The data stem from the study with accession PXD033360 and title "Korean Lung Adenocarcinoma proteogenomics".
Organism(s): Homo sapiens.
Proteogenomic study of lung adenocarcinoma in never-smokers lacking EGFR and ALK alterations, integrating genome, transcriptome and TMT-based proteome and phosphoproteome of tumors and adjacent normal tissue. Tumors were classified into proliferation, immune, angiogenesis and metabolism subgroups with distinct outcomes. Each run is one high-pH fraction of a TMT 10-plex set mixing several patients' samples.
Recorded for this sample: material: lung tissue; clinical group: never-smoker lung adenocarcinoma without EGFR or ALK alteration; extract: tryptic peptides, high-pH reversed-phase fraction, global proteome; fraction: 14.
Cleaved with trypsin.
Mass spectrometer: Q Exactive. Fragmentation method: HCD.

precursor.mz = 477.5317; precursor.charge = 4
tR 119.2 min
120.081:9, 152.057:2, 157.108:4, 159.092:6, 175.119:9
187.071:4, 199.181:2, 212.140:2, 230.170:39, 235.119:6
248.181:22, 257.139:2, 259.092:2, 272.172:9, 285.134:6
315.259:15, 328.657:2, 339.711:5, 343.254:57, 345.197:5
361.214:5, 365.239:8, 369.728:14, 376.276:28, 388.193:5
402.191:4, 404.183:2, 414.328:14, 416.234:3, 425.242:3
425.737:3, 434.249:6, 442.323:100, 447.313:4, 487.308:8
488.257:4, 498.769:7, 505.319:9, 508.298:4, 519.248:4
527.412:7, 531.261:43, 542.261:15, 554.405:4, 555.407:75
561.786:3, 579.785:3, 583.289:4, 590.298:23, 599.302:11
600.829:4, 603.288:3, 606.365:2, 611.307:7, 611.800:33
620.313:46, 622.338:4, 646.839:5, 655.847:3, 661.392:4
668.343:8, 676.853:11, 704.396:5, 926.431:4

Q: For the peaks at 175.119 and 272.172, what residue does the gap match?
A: The difference is 97.053, which corresponds to proline (P), residue mass 97.053.

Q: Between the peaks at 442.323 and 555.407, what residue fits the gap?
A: Observed difference: 113.084. Matching residue: leucine or isoleucine (L/I). Residue mass: 113.084.

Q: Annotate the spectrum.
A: 175.119 y1 +R | 272.172 y2 +P | 369.728 y6^2+ | 434.249 y7^2+ +E | 498.769 y8^2+ +E | 620.313 y11^2+ +GGE | 676.853 y12^2+ +L | 343.254 b1 +[TMT6plex]-L | 442.323 b2 +V | 555.407 b3 +L | 157.108 y1-H2O | 361.214 y6-NH3^2+ | 425.242 y7-H2O^2+ | 425.737 y7-NH3^2+ | 583.289 y10-NH3^2+ | 611.307 y11-H2O^2+ | 611.800 y11-NH3^2+ | 668.343 y12-NH3^2+ | 315.259 a1 | 414.328 a2 | 527.412 a3 | 187.071 int GE | 259.092 int EE | 230.170 tag ion

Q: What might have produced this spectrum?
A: [TMT6plex]-LVLLGGEEEGPRRPR - 99%

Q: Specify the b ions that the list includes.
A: b1, b2 and b3.

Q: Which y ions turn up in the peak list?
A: y1, y2, y6, y7, y8, y11 and y12.